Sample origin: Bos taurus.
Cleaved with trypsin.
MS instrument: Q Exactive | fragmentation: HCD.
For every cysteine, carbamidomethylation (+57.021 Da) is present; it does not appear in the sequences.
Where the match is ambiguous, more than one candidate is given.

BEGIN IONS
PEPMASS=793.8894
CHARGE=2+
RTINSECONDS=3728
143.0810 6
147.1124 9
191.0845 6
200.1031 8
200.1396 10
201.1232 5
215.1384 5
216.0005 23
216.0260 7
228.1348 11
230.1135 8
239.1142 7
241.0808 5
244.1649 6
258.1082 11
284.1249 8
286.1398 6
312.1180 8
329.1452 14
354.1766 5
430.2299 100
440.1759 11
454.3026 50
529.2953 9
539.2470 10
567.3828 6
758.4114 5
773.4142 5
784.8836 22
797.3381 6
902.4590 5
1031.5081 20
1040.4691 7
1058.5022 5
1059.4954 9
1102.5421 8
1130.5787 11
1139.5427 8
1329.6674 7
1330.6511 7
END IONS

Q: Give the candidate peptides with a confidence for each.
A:
#1 QEAQVEEMLVPGEK (confidence 99%)

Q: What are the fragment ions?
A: y(1) = 147.1124 | y(4) = 430.2299 | y(5) = 529.2953 | y(7) = 773.4142 | y(8) = 902.4590 | y(9) = 1031.5081 | y(10) = 1130.5787 | y(12) = 1329.6674 | b(2) = 258.1082 | b(3) = 329.1452 | b(2)-NH3 = 241.0808 | b(3)-NH3 = 312.1180 | b(4)-NH3 = 440.1759 | b(5)-NH3 = 539.2470 | b(7)-NH3 = 797.3381 | b(9)-H2O = 1040.4691 | b(10)-H2O = 1139.5427 | a(2) = 230.1135 | precursor-H2O++ = 784.8836 | AQ internal = 200.1031 | QV-CO internal = 200.1396 | QV internal = 228.1348 | PGE internal = 284.1249

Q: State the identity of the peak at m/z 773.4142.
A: m/z 773.4142 is identified as y(7), representing the last 7 residues (MLVPGEK), charge 1+.